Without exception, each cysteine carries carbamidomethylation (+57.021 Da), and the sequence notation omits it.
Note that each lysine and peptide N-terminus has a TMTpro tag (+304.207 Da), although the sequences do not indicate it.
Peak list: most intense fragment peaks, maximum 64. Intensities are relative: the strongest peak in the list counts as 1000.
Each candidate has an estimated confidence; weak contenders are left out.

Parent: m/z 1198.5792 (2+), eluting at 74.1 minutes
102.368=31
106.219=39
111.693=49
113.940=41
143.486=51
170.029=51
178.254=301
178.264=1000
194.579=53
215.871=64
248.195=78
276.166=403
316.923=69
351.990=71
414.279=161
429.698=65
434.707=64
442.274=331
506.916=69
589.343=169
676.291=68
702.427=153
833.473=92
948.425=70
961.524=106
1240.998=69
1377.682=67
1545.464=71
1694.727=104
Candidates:
* HFIMQVVCEATQCPDTR, 0.90
Monoisotopic mass: 2395.1407 Da
Precursor error: +1.3 ppm
Matched intensity: 40%
Bond coverage: 7 of 16
Measured neutral mass: 2395.144 Da
Annotation: 276.166 [y2+]; 414.279 [a1+]; 442.274 [b1+]; 589.343 [b2+]; 702.427 [b3+]; 833.473 [b4+]; 948.425 [y8+]; 961.524 [b5+]; 1694.727 [y14+]

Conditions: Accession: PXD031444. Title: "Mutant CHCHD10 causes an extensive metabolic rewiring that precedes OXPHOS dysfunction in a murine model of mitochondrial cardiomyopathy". The sample comes from Mus musculus. Conditions of this sample: material: heart. The digestion used trypsin. These are HCD spectra acquired on Orbitrap Fusion Lumos.